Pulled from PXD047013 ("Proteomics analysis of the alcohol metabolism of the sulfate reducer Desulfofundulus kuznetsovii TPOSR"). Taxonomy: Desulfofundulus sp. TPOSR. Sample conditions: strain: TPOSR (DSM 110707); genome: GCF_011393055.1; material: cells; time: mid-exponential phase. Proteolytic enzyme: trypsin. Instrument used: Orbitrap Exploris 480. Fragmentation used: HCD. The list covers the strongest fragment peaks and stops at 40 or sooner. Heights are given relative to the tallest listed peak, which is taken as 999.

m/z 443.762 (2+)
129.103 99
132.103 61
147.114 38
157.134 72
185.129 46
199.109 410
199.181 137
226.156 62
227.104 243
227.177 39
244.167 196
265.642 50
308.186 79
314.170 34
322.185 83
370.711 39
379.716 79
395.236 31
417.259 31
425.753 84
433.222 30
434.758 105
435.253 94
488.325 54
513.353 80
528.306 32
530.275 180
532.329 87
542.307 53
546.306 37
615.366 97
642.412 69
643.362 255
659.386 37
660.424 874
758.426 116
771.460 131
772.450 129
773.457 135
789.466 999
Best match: PEFRLPK - very strong, 99%
PTMs: none; Formula: C42H67N11O10; Theoretical neutral mass: 885.5072 Da; Cleavage: one end was not made by the enzyme
Annotation:
129.103: y1-H2O+
147.114: y1+
199.109: a2+
226.156: y2-H2O+
227.104: b2+
244.167: y2+
265.642: b4++
322.185: b5++
370.711: b6++
395.236: y6++
433.222: int(EFR)
434.758: precursor-H2O++
435.253: precursor-NH3++
513.353: y4+
530.275: b4+
546.306: int(EFRL)
615.366: a5+
643.362: b5+
660.424: y5+
771.460: y6-H2O+
789.466: y6+